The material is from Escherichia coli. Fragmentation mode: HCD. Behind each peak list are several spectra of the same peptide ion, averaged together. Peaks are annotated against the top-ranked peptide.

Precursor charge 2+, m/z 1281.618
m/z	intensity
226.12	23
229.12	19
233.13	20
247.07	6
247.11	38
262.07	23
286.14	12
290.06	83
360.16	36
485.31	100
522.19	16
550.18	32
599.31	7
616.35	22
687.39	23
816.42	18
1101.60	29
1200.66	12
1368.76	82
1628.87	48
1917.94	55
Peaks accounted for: 485.31: y4 | 616.35: y5 | 687.39: y6 | 816.42: y7 | 1101.60: y10 | 1200.66: y11 | 1368.76: y13 | 1628.87: y15 | 1917.94: y17 | 229.12: b2 | 360.16: b3 | 226.12: int. PQ | 247.07: int. DM | 286.14: int. VGE
Candidates:
  LDMVGEP(diox)C(cam)PYPAVATLEAMPQLK (confidence 0.99)
Modifications: dioxidation on P7 and carbamidomethylation on C8; Calculated mass: 2561.2216 Da; Matched intensity: 69%; Cleavages seen: 11 of 22; Source protein: Putative sulfur carrier protein YedF (yedF, P0AA31); Residues: 10-32; Organism: Escherichia coli; Stretches of unproven order: L1-D2, V4-E6, P7-C8, P9-Y10, P11-A12, A14-L16, P20-K23